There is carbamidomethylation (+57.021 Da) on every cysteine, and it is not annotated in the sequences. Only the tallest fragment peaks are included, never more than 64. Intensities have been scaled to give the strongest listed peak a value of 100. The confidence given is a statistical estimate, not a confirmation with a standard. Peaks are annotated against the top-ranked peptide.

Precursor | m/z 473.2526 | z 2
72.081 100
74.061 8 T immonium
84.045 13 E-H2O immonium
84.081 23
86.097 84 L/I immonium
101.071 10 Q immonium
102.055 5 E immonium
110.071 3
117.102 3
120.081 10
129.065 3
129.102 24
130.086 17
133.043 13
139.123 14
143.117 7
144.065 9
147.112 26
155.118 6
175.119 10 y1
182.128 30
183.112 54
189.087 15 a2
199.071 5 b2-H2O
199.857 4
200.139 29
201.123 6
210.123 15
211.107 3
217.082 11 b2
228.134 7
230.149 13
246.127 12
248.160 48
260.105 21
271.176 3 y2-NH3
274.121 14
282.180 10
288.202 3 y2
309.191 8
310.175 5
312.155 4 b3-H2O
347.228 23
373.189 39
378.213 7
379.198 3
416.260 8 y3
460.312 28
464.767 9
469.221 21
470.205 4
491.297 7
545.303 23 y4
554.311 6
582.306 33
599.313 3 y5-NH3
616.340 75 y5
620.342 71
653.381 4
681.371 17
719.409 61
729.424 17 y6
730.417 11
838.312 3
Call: DTIAEQIR (0.99)
Modified residues: none | Formula: C39H68N12O15 | Theoretical neutral mass: 944.4927 Da | Precursor error: -2.2 ppm | Matched intensity: 25% | Cleavages seen: 6 of 7 | Order not shown by the fragments: D1-T2
Likely interfering peptide: QVVCLVTK, charge 2, m/z 473.77; its peaks: y1 147.112, b2 228.134, y2 248.160, y3 347.228, y4 460.312, y5 620.342, y6 719.409

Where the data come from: The analysed material came from Schistosoma mansoni. Sample conditions: material: esophageal fragment of adult worm; time: adult, 45 days after mouse infection. The digestion used trypsin. The mass spectrometer was Q Exactive HF.